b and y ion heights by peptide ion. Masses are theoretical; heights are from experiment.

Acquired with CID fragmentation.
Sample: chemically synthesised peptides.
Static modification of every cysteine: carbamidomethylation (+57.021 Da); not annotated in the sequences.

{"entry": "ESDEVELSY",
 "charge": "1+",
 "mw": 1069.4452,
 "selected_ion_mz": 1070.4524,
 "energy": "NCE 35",
 "peaks": [[941.410,1,"y8"],[889.379,100,"b8"],[854.378,4,"y7"],[802.346,98,"b7"],[739.351,3,"y6"],[689.262,26,"b6"],[610.308,4,"y5"],[560.220,16,"b5"],[511.240,7,"y4"],[461.151,4,"b4"],[382.197,1,"y3"],[332.109,3,"b3"]]}

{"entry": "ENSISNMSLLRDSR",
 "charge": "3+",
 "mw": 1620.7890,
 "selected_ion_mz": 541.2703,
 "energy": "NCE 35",
 "peaks": [[977.520,1,"y8"],[976.440,1,"b9"],[863.356,1,"b8"],[846.479,1,"y7"],[776.324,1,"b7"],[759.447,1,"y6"],[746.880,1,"y13++"],[724.346,1,"b13++"],[689.859,9,"y12++"],[680.830,2,"b12++"],[646.363,8,"y5"],[646.343,8,"y11++"],[645.284,1,"b6"],[589.801,100,"y10++"],[546.285,2,"y9++"],[531.241,1,"b5"],[489.263,6,"y8++"],[444.209,1,"b4"],[423.743,5,"y7++"],[380.227,7,"y6++"],[377.178,1,"y3"],[331.125,1,"b3"],[323.685,2,"y5++"],[267.143,1,"y4++"],[262.151,4,"y2"],[244.093,1,"b2"],[189.093,1,"y3++"],[175.119,1,"y1"]]}

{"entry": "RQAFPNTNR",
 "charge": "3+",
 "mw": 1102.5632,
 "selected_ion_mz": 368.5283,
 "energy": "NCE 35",
 "peaks": [[748.374,1,"y6"],[714.368,1,"b6"],[601.305,40,"y5"],[600.325,1,"b5"],[504.252,38,"y4"],[503.272,100,"b4"],[474.238,1,"y8++"],[465.233,1,"b8++"],[410.209,1,"y7++"],[408.212,4,"b7++"],[390.210,10,"y3"],[374.690,5,"y6++"],[356.204,53,"b3"],[301.156,85,"y5++"],[289.162,3,"y2"],[285.167,2,"b2"],[252.630,37,"y4++"],[252.140,37,"b4++"],[195.608,1,"y3++"],[178.606,1,"b3++"],[175.119,2,"y1"],[143.087,1,"b2++"]]}